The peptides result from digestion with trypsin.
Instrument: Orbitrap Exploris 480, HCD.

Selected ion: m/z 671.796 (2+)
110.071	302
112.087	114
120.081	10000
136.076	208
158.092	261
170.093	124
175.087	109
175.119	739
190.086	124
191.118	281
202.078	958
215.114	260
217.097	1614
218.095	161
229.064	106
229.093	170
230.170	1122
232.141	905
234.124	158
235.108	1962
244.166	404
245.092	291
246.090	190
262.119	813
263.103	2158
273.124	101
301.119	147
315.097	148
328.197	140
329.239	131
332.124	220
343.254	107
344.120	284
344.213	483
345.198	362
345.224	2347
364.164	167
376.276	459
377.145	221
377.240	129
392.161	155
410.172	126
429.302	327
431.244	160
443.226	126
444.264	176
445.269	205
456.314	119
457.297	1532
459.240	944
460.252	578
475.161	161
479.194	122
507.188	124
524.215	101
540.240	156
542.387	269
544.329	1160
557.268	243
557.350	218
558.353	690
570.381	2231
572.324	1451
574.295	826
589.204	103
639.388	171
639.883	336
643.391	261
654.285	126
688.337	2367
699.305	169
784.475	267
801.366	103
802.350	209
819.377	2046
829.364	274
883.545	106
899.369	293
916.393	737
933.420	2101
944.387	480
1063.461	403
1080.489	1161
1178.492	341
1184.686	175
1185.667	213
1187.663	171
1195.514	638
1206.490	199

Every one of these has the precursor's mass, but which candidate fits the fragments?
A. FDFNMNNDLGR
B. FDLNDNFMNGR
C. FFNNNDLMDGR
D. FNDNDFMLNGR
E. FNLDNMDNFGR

FDFNMNNDLGR (A).

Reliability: secure
Annotation: 112.087: R-NH3 immonium | 120.081: F immonium | 158.092: y1-NH3 | 175.119: y1 | 215.114: y2-NH3 | 218.095: int NM-CO | 229.093: int NN | 232.141: y2 | 234.124: int FN-CO | 235.108: a2 | 245.092: b2-H2O | 246.090: int NM | 262.119: int FN | 263.103: b2 | 328.197: y3-NH3 | 344.120: int NND | 345.224: y3 | 377.145: int DFN | 392.161: b3-H2O | 410.172: b3 | 443.226: y4-NH3 | 460.252: y4 | 475.161: int MNND | 507.188: b4-NH3 | 524.215: b4 | 557.268: y5-NH3 | 574.295: y5 | 688.337: y6 | 801.366: y7-H2O | 802.350: y7-NH3 | 819.377: y7 | 916.393: y8-NH3 | 933.420: y8 | 1063.461: y9-NH3 | 1080.489: y9 | 1178.492: y10-NH3 | 1195.514: y10